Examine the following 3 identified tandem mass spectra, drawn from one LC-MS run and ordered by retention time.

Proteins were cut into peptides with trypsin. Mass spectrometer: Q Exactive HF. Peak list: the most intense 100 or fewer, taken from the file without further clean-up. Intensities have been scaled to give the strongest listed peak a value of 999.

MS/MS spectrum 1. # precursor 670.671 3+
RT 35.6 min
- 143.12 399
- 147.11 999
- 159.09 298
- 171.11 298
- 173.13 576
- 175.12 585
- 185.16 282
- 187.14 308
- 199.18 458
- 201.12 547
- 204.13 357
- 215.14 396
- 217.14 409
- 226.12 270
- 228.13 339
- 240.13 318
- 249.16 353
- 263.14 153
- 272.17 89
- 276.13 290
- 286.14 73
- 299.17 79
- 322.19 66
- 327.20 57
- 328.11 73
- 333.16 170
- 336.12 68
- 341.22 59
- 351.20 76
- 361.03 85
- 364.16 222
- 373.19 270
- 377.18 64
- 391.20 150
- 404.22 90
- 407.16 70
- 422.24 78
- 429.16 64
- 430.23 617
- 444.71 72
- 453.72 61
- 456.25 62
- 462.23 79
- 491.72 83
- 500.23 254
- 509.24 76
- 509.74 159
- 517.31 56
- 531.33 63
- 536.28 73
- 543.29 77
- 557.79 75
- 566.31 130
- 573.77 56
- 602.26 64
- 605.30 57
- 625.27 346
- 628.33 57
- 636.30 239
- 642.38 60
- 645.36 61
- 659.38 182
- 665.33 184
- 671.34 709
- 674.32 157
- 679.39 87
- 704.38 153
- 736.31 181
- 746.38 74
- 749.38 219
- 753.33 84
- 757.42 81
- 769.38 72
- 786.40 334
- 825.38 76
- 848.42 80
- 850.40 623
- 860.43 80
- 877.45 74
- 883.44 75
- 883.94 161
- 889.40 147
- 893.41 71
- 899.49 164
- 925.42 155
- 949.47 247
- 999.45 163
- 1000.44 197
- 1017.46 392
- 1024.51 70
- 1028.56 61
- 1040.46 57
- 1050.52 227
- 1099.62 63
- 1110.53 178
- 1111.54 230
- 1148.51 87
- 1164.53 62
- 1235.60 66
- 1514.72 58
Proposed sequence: MLAHLLKYDTAQGGFC(cam)GK [secure]
Modifications: carbamidomethylation on C16
Matched intensity: 17%
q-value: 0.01
Marked peaks: [(147.11, "y1"), (204.13, "y2"), (364.16, "y3"), (625.27, "y6"), (753.33, "y7"), (925.42, "y9"), (602.26, "y11^2+"), (883.44, "y16^2+"), (566.31, "b5"), (679.39, "b6"), (543.29, "b9^2+"), (736.31, "y7-NH3"), (217.14, "a2")]

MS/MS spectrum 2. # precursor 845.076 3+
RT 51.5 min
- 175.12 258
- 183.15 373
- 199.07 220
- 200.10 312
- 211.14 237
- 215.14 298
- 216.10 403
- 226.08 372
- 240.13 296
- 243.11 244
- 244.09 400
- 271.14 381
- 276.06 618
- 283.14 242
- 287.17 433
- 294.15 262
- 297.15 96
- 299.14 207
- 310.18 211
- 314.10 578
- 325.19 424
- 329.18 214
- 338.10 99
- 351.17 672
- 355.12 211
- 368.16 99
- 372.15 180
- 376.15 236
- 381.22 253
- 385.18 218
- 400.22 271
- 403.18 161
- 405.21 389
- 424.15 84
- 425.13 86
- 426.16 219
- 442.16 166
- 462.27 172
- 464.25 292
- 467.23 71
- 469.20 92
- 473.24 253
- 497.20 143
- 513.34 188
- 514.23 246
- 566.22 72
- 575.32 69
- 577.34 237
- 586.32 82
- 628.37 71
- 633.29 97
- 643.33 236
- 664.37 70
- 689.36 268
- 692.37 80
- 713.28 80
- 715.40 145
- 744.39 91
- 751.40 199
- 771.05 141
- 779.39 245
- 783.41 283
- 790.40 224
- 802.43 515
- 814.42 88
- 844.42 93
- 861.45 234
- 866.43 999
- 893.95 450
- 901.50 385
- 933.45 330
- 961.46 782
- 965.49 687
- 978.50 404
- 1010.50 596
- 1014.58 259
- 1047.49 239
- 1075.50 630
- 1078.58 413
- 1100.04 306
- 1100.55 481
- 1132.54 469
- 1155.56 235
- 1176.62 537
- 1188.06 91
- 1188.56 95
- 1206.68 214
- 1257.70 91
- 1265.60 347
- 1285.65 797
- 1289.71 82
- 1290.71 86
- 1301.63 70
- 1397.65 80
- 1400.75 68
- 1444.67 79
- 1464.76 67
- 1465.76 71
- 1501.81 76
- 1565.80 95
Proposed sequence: AAQNESFGYTEEKLVSSDIIGM(ox)K [secure]
Modifications: oxidation on M22
Matched intensity: 36%
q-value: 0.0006
Marked peaks: [(294.15, "y2"), (351.17, "y3"), (464.25, "y4"), (577.34, "y5"), (692.37, "y6"), (779.39, "y7"), (866.43, "y8"), (965.49, "y9"), (1078.58, "y10"), (1206.68, "y11"), (1464.76, "y13"), (1565.80, "y14"), (783.41, "y14^2+"), (1010.50, "y18^2+"), (271.14, "b3"), (385.18, "b4"), (514.23, "b5"), (287.17, "y3-CH4SO"), (513.34, "y5-CH4SO"), (628.37, "y6-CH4SO"), (715.40, "y7-CH4SO"), (802.43, "y8-CH4SO"), (901.50, "y9-CH4SO"), (1014.58, "y10-CH4SO"), (1501.81, "y14-CH4SO"), (751.40, "y14-CH4SO^2+"), (978.50, "y18-CH4SO^2+"), (368.16, "b4-NH3"), (497.20, "b5-NH3"), (372.15, "int. QNE"), (403.18, "int. SSDI"), (1465.76, "y13 M+1")]

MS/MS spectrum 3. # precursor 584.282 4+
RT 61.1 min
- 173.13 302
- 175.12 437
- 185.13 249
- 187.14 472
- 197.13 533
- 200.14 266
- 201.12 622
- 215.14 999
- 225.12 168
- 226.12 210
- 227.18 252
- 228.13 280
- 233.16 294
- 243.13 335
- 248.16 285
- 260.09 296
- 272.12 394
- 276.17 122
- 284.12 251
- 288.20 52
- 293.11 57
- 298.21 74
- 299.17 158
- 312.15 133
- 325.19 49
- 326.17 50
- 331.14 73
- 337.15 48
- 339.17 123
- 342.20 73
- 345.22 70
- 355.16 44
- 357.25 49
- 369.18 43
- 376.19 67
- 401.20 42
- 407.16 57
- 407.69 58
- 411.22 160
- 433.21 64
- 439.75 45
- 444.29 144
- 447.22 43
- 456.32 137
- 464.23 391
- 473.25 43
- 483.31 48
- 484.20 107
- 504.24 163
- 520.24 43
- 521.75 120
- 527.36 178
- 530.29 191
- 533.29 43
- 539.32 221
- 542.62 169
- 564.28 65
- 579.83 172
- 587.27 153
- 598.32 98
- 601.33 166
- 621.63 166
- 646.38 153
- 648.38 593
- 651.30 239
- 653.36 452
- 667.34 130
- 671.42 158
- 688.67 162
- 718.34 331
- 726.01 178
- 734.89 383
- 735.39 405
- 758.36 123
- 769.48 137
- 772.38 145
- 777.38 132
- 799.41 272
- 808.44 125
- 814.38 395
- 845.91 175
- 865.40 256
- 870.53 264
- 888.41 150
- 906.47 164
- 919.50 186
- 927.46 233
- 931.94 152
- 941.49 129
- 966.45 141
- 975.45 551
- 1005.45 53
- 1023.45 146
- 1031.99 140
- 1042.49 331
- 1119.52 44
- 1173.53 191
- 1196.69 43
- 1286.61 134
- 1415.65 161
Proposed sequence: AAELSGDFKELMDLC(cam)DKYTK [secure]
Modifications: carbamidomethylation on C15
Matched intensity: 27%
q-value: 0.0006
Marked peaks: [(248.16, "y2"), (411.22, "y3"), (539.32, "y4"), (814.38, "y6"), (407.69, "y6^2+"), (927.46, "y7"), (464.23, "y7^2+"), (1042.49, "y8"), (521.75, "y8^2+"), (1173.53, "y9"), (587.27, "y9^2+"), (1286.61, "y10"), (1415.65, "y11"), (772.38, "y12^2+"), (845.91, "y13^2+"), (564.28, "y13^3+"), (931.94, "y15^2+"), (621.63, "y15^3+"), (975.45, "y16^2+"), (1031.99, "y17^2+"), (272.12, "b3"), (966.45, "y16-H2O^2+"), (260.09, "int. SGD"), (401.20, "int. AELS"), (407.16, "int. SGDF"), (520.24, "int. DFKE")]